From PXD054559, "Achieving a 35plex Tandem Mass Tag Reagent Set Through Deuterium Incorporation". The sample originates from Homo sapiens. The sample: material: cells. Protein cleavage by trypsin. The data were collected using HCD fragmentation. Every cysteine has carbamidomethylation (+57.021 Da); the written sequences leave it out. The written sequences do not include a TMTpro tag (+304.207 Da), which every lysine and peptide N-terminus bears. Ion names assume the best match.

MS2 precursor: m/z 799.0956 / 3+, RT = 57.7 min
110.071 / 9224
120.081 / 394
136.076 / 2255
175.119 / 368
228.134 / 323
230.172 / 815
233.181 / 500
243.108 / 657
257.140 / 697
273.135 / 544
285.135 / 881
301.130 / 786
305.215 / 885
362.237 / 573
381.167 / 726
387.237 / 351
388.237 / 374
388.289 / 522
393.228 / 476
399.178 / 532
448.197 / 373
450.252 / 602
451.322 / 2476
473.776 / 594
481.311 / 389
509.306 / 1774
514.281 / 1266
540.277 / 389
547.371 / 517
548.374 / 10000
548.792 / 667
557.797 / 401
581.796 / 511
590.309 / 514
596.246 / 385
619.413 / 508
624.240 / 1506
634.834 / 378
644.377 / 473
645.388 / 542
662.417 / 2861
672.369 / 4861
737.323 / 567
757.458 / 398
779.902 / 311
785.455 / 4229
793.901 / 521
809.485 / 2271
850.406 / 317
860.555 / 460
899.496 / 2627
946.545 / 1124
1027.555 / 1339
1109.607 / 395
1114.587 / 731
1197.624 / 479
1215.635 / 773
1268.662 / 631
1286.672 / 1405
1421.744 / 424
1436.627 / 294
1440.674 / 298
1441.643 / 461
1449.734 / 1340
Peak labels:
- imm H, 110.07
- imm F, 120.08
- imm Y, 136.08
- LN internal, 228.13
- NQ internal, 243.11
- HF-CO internal, 257.14
- YH-CO internal, 273.14
- HF internal, 285.14
- YH internal, 301.13
- whole tag, 305.22
- b1, 362.24
- HFN internal, 399.18
- YHF internal, 448.20
- y1, 451.32
- y5(2+), 473.78
- a2, 481.31
- b2, 509.31
- y2, 548.37
- a3, 644.38
- y3-NH3, 645.39
- y3, 662.42
- b3, 672.37
- a4, 757.46
- b4, 785.46
- b11(2+), 793.90
- y4, 809.49
- b5, 899.50
- y5, 946.55
- b6, 1027.56
- y6, 1109.61
- b7, 1114.59
- b8-H2O, 1197.62
- b8, 1215.64
- b9-H2O, 1268.66
- b9, 1286.67
- a10, 1421.74
- b10, 1449.73
Leading candidate: GFYLNQSTAYHFNPK
Chance of being right: 0.99
Monoisotopic mass: 2394.2618 Da; Error: +1.3 ppm; Matched intensity: 81%; Cleavages seen: 14 of 14; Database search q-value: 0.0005; Observed mass: 2394.265 Da; Residues the ladder does not order: none